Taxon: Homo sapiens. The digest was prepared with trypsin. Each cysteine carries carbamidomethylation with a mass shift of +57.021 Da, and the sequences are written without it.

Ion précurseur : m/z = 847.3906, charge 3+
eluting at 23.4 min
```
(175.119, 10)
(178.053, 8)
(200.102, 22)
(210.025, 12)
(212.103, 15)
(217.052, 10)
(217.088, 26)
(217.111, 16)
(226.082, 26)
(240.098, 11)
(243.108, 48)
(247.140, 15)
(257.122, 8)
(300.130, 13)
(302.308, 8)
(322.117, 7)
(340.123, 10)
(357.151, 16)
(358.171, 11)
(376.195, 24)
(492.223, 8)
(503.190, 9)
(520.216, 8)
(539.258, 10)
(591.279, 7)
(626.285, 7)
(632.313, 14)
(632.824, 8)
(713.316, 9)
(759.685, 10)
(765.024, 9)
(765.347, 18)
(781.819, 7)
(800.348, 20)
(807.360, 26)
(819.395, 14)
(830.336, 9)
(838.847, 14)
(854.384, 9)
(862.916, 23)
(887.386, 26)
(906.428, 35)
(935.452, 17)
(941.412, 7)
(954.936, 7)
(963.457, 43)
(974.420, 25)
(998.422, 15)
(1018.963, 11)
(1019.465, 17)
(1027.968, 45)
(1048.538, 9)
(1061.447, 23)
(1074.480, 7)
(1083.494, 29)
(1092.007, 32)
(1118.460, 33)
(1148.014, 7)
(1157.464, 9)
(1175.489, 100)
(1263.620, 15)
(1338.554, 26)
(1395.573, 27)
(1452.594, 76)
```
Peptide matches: {"ASAQQENSSTCIGSAIKSESGNSAR": "99%"}
Modifications: only the fixed ones
Precursor error: -2.7 ppm
Bond coverage: 14 of 24
Protein: CDKN2A-interacting protein (CDKN2AIP, Q9NXV6)
Species: Homo sapiens
What each peak is: y20^2 1027.968, y19^2 963.457, y18^2 906.428, y21^2 1092.007, y21-NH3^2 1083.494, y8 807.360, y17^2 862.916, y20-NH3^2 1019.465, y9 935.452, y13 1263.620, b3-H2O 212.103, y13^2 632.313, y16^2 819.395, b4 358.171, b20^2 1018.963, y1 175.119, y10 1048.538, b23^2 1148.014, y19-NH3^2 954.936, y6 591.279
Apparently also in the isolation window: NQGGYGGSSSSSSYGSGR, 2+, precursor 847.85. Ions: b2 243.108, b3 300.130, b4 357.151, y4 376.195, b5 520.216, y5 539.258, y6 626.285, y7 713.316, y8 800.348, y9 887.386, y10 974.420, y11 1061.447, y13 1175.489, y14 1338.554, y15 1395.573, y16 1452.594